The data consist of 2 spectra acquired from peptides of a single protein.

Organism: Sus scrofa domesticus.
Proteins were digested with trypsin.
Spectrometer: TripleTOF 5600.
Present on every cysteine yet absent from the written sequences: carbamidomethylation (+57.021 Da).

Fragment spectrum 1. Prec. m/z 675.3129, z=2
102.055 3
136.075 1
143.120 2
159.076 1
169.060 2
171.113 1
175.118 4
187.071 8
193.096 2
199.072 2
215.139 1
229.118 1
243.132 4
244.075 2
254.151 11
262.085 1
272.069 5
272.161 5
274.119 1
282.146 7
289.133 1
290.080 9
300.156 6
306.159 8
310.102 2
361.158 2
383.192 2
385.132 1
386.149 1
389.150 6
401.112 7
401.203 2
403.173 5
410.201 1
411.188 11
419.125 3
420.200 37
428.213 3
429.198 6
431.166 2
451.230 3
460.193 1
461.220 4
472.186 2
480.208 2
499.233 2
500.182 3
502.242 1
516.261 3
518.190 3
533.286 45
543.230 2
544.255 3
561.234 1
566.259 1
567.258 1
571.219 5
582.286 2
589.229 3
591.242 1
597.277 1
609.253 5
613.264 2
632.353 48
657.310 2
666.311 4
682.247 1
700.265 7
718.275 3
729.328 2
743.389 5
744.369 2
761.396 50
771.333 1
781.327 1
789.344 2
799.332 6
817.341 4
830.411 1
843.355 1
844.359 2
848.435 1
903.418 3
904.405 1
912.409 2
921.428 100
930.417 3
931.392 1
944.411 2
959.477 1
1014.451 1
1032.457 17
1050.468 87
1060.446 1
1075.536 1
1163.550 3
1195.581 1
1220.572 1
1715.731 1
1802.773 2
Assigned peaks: 102.055 is a1, 143.120 is GI-CO internal, 159.076 is a2, 169.060 is b2-H2O, 171.113 is GI internal, 175.118 is y1, 187.071 is b2, 215.139 is IE-CO internal, 229.118 is EV internal, 243.132 is IE internal, 262.085 is EC-CO internal, 272.069 is EC-H2O internal, 272.161 is a3, 282.146 is b3-H2O, 289.133 is y2-NH3, 290.080 is EC internal, 300.156 is b3, 306.159 is y2, 389.150 is CEV internal, 401.112 is ECE-H2O internal, 401.203 is a4, 403.173 is y3-NH3, 411.188 is b4-H2O, 419.125 is ECE internal, 420.200 is y3, 429.198 is b4, 461.220 is y7^2+, 516.261 is y4-NH3, 518.190 is ECEV internal, 533.286 is y4, 561.234 is a5, 571.219 is b5-H2O, 582.286 is y9^2+, 589.229 is b5, 632.353 is y5, 666.311 is p-H2O^2+, 700.265 is b6-H2O, 718.275 is b6, 743.389 is y6-H2O, 744.369 is y6-NH3, 761.396 is y6, 789.344 is a7, 799.332 is b7-H2O, 817.341 is b7, 903.418 is y7-H2O, 904.405 is y7-NH3, 912.409 is b8-H2O, 921.428 is y7, 930.417 is b8, 1032.457 is y8-H2O, 1050.468 is y8, 1163.550 is y9, 1220.572 is y10
Proposed peptide: EGIECEVINMR (99%)

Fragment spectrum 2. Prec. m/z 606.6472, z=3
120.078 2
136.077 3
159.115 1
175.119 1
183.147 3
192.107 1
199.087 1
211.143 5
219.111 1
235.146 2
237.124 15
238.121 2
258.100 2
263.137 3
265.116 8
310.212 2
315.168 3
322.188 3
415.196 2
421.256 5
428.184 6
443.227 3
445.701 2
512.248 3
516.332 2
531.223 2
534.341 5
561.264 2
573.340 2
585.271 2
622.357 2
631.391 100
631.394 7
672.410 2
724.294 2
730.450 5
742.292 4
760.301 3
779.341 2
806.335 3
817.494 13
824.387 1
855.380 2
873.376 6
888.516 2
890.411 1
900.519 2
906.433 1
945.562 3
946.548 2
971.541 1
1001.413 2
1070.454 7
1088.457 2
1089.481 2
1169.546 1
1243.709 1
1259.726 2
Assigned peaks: 136.077 is imm. Y, 175.119 is y1, 237.124 is a2, 265.116 is b2, 310.212 is VPI internal, 315.168 is QSV internal, 322.188 is y2, 421.256 is y3, 428.184 is b3, 516.332 is y4-H2O, 534.341 is y4, 631.394 is y5, 730.450 is y6, 742.292 is b7-H2O, 760.301 is b7, 817.494 is y7, 855.380 is b8-H2O, 873.376 is b8, 945.562 is y8, 1070.454 is b10-H2O, 1088.457 is b10, 1169.546 is b11-H2O, 1259.726 is y12
Proposed peptide: TYYMSGGLQSVPIVFR (99%)

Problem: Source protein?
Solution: Pyruvate dehydrogenase E1 component subunit beta (PDHB, A0A8D1B2N4).

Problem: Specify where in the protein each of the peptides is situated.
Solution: TYYMSGGLQSVPIVFR (131-146), EGIECEVINMR (260-270).

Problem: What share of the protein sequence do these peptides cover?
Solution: The peptides cover 27 of the 363 residues, i.e. 7%.